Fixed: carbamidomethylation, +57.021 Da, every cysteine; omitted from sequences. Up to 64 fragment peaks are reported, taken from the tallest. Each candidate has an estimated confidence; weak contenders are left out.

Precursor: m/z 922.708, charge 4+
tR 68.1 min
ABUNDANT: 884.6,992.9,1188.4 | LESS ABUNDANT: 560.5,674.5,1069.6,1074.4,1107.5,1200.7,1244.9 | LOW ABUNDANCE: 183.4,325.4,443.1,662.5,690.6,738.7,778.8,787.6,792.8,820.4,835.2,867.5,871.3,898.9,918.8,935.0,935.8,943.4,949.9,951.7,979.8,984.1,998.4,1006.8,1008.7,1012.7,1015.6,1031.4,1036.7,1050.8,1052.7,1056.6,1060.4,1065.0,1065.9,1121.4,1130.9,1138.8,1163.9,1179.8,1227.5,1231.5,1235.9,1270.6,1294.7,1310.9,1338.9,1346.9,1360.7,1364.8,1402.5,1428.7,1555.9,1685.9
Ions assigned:
560.5: y4
674.5: y5
884.6: y7
443.1: y7 2+
1012.7: y8
1069.6: y9
1200.7: y10
1428.7: y12
690.6: b7
1015.6: b10
778.8: b15 2+
835.2: b16 2+
992.9: b19 2+
1074.4: b20 2+
1130.9: b21 2+
1188.4: b22 2+
1244.9: b23 2+
1338.9: b25 2+
1402.5: b26 2+
867.5: y7-NH3
1052.7: y9-NH3
1235.9: b23-H2O 2+
Candidate: VFNGSGKPIDRGPMVLAEDYLDIMGQPINPQCR
Estimated probability: 99%
Modifications: only the fixed ones
Chemical formula: C160H255N45O49S3
Calculated mass: 3686.8007 Da
Intensity explained: 68%
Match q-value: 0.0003
Protein match: Vacuolar proton pump subunit B (ATP6V1B2, A0A6J0V6W8)
Species: Pogona vitticeps

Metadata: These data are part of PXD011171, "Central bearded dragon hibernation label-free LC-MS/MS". Organism of origin: Pogona vitticeps. The protease used was trypsin. Mass spectrometer used: Orbitrap Fusion Lumos. Fragment m/z values are accurate only to about 0.5.